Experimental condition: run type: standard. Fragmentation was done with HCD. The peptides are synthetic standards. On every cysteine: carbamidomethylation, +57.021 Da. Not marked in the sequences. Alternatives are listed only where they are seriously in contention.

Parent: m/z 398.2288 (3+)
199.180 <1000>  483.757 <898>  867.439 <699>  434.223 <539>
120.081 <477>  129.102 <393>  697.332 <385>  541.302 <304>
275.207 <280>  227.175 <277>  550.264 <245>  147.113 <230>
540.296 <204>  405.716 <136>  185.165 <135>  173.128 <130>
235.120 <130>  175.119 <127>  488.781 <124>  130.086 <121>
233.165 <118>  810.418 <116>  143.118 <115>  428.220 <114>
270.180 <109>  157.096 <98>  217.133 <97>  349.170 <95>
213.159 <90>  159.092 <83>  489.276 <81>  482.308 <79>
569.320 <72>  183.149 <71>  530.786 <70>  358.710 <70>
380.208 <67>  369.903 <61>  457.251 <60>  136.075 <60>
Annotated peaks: 147.113 (y1 +K), 275.207 (y2 +K), 550.264 (y4 +CD), 697.332 (y5 +F), 349.170 (y5²⁺), 810.418 (y6 +L), 405.716 (y6²⁺), 867.439 (y7 +G), 434.223 (y7²⁺), 483.757 (y8²⁺ +V), 540.296 (y9²⁺ +I), 227.175 (b2 +LI), 129.102 (y1-H2O), 130.086 (y1-NH3), 199.180 (a2), 157.096 (int VG), 185.165 (int IV-CO), 213.159 (int IV), 270.180 (int IVG), 120.081 (imm(F))
Peptide matches:
#1 LIVGLFCDKK	0.99
Precursor mass error: -3.3 ppm | Matched intensity: 76% | Backbone bonds with an ion: 8 of 9 | Order not shown by the fragments: C7-D8